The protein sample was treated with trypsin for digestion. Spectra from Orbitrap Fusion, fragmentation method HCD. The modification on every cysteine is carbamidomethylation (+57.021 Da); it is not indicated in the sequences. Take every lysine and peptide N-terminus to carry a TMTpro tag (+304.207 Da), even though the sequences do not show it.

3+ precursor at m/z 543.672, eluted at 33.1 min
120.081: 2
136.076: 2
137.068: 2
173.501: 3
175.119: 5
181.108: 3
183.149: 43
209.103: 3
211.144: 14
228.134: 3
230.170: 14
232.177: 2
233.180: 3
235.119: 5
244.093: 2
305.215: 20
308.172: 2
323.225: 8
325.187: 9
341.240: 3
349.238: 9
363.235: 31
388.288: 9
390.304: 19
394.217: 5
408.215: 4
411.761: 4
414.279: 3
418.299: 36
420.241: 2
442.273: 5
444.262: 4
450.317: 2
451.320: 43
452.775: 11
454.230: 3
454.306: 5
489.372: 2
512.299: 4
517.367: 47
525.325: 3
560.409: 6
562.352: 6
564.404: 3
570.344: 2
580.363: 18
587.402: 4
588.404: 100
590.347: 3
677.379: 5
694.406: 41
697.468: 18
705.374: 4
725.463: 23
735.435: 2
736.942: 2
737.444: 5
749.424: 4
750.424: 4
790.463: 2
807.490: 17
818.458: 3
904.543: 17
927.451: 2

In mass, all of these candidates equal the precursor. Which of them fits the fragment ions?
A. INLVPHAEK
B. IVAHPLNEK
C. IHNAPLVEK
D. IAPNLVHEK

B

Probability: 0.99
What each peak is: 181.108 is internal-AH-CO; 183.149 is internal-PL-CO; 209.103 is internal-AH; 211.144 is internal-PL; 228.134 is internal-LN; 235.119 is internal-HP; 244.093 is internal-NE; 305.215 is cleaved tag; 308.172 is internal-VAH; 325.187 is internal-PLN; 363.235 is b4++; 390.304 is a1+; 411.761 is b5++; 418.299 is b1+; 444.262 is y5-NH3++; 451.320 is y1+; 452.775 is y5++; 454.230 is internal-PLNE; 489.372 is a2+; 512.299 is y6-H2O++; 517.367 is b2+; 525.325 is b7++; 560.409 is a3+; 562.352 is y2-H2O+; 580.363 is y2+; 588.404 is b3+; 677.379 is y3-NH3+; 694.406 is y3+; 697.468 is a4+; 725.463 is b4+; 790.463 is y4-NH3+; 807.490 is y4+; 904.543 is y5+